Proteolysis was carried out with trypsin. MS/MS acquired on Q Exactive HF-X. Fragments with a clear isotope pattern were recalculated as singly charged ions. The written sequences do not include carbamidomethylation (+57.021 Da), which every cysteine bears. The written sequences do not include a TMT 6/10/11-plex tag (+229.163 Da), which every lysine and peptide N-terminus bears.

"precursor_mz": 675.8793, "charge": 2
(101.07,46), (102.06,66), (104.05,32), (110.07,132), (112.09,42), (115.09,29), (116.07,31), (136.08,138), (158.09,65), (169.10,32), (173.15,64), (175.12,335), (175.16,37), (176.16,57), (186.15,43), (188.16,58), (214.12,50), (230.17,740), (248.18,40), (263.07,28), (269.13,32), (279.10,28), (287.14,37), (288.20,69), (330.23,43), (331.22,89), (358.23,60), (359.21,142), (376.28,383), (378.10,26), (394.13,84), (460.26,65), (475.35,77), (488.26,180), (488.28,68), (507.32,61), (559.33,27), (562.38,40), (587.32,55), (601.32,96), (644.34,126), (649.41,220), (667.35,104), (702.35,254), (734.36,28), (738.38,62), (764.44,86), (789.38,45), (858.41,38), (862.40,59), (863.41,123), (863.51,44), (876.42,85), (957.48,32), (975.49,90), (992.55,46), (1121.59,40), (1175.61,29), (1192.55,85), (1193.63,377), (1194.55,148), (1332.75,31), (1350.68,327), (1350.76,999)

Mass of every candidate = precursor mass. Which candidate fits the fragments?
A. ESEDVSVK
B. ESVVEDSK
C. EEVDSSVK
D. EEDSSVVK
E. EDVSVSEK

C = EEVDSSVK.

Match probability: 0.99
Labelled peaks: 102.06 [Imm-E] | 230.17 [tag ion] | 331.22 [a(1)] | 359.21 [b(1)] | 376.28 [y(1)] | 460.26 [a(2)] | 475.35 [y(2)] | 488.26 [b(2)] | 559.33 [a(3)] | 562.38 [y(3)] | 587.32 [b(3)] | 649.41 [y(4)] | 702.35 [b(4)] | 764.44 [y(5)] | 789.38 [b(5)] | 858.41 [b(6)-H2O] | 863.51 [y(6)] | 876.42 [b(6)] | 957.48 [b(7)-H2O] | 975.49 [b(7)] | 992.55 [y(7)] | 1350.76 [parent]